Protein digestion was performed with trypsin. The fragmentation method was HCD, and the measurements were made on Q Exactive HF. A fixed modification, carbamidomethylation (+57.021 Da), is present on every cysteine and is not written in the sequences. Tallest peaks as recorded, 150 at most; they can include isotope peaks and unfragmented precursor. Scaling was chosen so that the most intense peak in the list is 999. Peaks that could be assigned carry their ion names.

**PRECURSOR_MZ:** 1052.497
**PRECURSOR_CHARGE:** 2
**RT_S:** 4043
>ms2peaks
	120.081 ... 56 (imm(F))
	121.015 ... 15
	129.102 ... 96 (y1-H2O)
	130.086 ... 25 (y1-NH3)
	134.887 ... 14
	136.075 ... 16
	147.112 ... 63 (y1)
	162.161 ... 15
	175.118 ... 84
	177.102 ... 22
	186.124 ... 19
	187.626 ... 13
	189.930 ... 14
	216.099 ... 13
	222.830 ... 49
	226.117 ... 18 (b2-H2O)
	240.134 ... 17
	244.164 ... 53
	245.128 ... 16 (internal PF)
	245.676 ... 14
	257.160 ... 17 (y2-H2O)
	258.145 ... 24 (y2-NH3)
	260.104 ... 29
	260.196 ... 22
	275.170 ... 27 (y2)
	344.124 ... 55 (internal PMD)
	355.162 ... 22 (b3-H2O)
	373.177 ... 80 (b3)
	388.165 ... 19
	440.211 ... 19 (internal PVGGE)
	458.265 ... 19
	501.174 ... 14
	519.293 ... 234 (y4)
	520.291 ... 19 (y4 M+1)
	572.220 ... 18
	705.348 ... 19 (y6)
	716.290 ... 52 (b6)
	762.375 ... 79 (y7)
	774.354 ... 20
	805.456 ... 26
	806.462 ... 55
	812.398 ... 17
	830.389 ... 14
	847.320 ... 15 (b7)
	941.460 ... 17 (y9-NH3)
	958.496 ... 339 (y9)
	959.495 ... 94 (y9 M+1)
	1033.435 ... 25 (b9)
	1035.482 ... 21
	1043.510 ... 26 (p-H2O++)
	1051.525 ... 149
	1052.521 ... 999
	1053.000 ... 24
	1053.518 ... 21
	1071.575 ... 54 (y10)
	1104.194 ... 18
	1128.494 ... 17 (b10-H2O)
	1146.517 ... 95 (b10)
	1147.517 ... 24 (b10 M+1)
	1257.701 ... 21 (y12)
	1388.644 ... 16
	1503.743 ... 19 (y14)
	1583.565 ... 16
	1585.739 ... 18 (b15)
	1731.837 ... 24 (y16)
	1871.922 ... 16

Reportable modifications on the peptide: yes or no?
Nope.

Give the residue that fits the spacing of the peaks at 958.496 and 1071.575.
Between the peaks lies a gap of 113.079, matching leucine or isoleucine (L/I), for which the residue mass is 113.084.

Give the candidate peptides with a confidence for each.
KDEPMDMSVIPVGGEPFQK [99%]

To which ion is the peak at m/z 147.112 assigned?
What appears at m/z 147.112 is y1, namely the last residue (K), charge 1+.

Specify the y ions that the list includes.
y1, y2, y4, y6, y7, y9, y10, y12, y14 and y16.